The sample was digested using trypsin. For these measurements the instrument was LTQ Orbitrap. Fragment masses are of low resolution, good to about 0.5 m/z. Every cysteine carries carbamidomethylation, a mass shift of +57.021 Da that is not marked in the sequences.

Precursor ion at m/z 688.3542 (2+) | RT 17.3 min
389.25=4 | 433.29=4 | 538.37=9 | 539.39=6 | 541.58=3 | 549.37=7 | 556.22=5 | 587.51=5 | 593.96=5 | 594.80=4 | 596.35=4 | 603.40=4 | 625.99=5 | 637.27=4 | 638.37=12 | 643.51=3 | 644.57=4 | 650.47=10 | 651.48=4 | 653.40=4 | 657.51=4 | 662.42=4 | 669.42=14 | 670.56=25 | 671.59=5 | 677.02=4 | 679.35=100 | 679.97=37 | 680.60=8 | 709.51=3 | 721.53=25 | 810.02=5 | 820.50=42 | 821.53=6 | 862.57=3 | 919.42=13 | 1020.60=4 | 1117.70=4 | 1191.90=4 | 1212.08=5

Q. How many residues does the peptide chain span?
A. 15 residues in total.

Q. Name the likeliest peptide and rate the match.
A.
* LAGNTVVATCGGGAK (firm, 99%)

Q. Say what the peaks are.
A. 389.25 is y5; 538.37 is b6-18; 549.37 is y6; 556.22 is b6; 596.35 is y13(2+); 638.37 is b7-17; 650.47 is y7; 651.48 is y7 M+1; 679.35 is prec-18(2+); 709.51 is b8-17; 721.53 is y8; 820.50 is y9; 821.53 is y9 M+1; 919.42 is y10; 1020.60 is y11; 1117.70 is y12-17

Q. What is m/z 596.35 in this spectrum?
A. The ion y13(2+) gives the peak at m/z 596.35; it corresponds to the last 13 residues (GNTVVATCGGGAK), charge 2+.

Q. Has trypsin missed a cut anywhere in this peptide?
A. Zero missed sites.

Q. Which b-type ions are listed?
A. b6.

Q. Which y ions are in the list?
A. y5, y6, y7, y8, y9, y10, y11 and y13.